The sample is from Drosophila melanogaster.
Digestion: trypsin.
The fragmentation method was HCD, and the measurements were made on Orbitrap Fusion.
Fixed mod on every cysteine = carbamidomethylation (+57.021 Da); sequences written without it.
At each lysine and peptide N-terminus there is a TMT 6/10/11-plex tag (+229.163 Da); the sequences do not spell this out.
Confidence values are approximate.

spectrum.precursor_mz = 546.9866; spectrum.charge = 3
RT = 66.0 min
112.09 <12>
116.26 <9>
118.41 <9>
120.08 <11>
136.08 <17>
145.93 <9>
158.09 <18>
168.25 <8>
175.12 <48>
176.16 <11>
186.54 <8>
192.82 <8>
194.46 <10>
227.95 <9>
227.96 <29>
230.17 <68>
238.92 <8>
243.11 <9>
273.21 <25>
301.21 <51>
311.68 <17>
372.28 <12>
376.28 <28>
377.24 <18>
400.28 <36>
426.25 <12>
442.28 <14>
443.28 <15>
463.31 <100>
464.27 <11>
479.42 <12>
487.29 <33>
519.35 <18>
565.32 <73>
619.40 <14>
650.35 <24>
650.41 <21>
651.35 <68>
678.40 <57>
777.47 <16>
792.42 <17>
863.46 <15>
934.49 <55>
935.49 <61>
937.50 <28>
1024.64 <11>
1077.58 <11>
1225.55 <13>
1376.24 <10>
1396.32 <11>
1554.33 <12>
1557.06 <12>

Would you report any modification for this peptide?
No modifications to list.

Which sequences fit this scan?
* FSTIVENGVSK (99%)

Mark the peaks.
* 120.08 = Imm-F
* 230.17 = tag ion
* 376.28 = y1
* 377.24 = b1
* 463.31 = y2
* 464.27 = b2
* 565.32 = b3
* 619.40 = y4
* 650.41 = a4
* 678.40 = b4
* 777.47 = b5
* 1077.58 = b8

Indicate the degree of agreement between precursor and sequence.
Calculation gives m/z 546.9871, hence an error of -0.9 ppm.

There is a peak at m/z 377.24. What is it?
mz=377.24; ion=b1; description=the first residue (F), charge 1+

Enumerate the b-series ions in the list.
b1, b2, b3, b4, b5 and b8.

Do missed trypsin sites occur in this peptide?
Missed sites: 0.